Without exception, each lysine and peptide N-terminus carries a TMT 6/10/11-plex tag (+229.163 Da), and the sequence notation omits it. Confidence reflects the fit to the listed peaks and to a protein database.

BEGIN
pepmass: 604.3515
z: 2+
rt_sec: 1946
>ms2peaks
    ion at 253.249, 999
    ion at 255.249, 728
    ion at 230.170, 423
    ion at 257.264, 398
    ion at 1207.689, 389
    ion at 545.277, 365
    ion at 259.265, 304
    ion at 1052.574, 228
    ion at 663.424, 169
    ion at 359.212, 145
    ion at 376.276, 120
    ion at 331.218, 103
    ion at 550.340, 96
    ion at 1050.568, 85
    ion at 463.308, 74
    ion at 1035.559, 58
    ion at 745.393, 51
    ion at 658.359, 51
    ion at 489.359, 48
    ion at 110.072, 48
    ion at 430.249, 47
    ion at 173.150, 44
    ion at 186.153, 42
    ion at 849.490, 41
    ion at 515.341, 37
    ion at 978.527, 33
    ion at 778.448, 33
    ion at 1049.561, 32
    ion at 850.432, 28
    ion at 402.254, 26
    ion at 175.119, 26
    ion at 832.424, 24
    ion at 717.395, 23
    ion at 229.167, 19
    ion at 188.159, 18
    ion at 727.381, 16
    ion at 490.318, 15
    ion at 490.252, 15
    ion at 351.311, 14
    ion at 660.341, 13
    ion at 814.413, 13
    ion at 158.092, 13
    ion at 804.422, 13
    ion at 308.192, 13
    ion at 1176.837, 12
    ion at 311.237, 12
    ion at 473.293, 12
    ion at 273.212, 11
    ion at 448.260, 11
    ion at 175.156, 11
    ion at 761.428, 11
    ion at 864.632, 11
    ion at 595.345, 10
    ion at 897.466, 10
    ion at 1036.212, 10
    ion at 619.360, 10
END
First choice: EADLSSK
Assignment confidence: very strong, 99%
Calculated monoisotopic mass: 1206.6862 Da | Precursor mass error: +1.9 ppm | Bond coverage: 6 of 6 | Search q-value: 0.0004 | From protein: Uncharacterized protein (KIW84_074098, A0A9D4VSV0) | Measured neutral mass: 1206.688 Da | Order taken from the database: none
Ions assigned:
m/z 376.28: y1
m/z 463.31: y2
m/z 550.34: y3
m/z 663.42: y4
m/z 778.45: y5
m/z 849.49: y6
m/z 359.21: b1
m/z 430.25: b2
m/z 545.28: b3
m/z 658.36: b4
m/z 745.39: b5
m/z 832.42: b6
m/z 761.43: y5-NH3
m/z 727.38: b5-H2O
m/z 814.41: b6-H2O
m/z 331.22: a1
m/z 402.25: a2
m/z 717.40: a5
m/z 595.35: p-H2O++
m/z 1207.69: p
m/z 230.17: cleaved tag

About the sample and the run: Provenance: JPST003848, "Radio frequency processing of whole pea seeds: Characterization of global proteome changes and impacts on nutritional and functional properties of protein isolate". The sample is from Lathyrus oleraceus subsp. oleraceus. The peptides come from proteins digested with trypsin. Instrument: Q Exactive.